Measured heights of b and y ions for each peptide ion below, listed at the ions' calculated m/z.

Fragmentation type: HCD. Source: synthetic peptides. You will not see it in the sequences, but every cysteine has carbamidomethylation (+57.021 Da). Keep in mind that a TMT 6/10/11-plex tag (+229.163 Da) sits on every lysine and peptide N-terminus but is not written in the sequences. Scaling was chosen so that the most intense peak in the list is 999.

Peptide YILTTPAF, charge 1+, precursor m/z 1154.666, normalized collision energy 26
334.176 (40) (y3+)
393.234 (100) (b1+)
435.224 (20) (y4+)
506.318 (240) (b2+)
619.402 (320) (b3+)
720.449 (460) (b4+)
762.440 (20) (y7+)
821.497 (999) (b5+)
989.587 (140) (b7+)

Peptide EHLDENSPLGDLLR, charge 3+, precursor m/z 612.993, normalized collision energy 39
175.119 (200) (y1+)
248.639 (160) (b2++)
288.203 (40) (y2+)
305.182 (60) (b3++)
359.213 (240) (b1+)
362.695 (999) (b4++)
392.240 (110) (y7++)
401.287 (350) (y3+)
427.216 (290) (b5++)
484.238 (200) (b6++)
496.272 (809) (b2+)
516.314 (50) (y4+)
527.754 (80) (b7++)
573.336 (500) (y5+)
609.356 (210) (b3+)
686.420 (320) (y6+)
724.383 (240) (b4+)
783.472 (619) (y7+)
853.425 (90) (b5+)
870.504 (140) (y8+)
967.468 (100) (b6+)
984.547 (60) (y9+)
1054.500 (30) (b7+)
1113.590 (40) (y10+)
1228.617 (30) (y11+)

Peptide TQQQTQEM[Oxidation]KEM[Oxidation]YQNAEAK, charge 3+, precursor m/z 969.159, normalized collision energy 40
331.218 (539) (b1+)
376.276 (959) (y1+)
447.313 (999) (y2+)
459.276 (490) (b2+)
576.355 (370) (y3+)
587.335 (529) (b3+)
647.393 (420) (y4+)
715.394 (480) (b4+)
761.435 (400) (y5+)
789.422 (90) (b9++)
816.441 (509) (b5+)
853.943 (90) (b10++)
889.494 (340) (y6+)
944.500 (480) (b6+)
1052.557 (380) (y7+)
1073.542 (500) (b7+)
1224.101 (110) (y16++)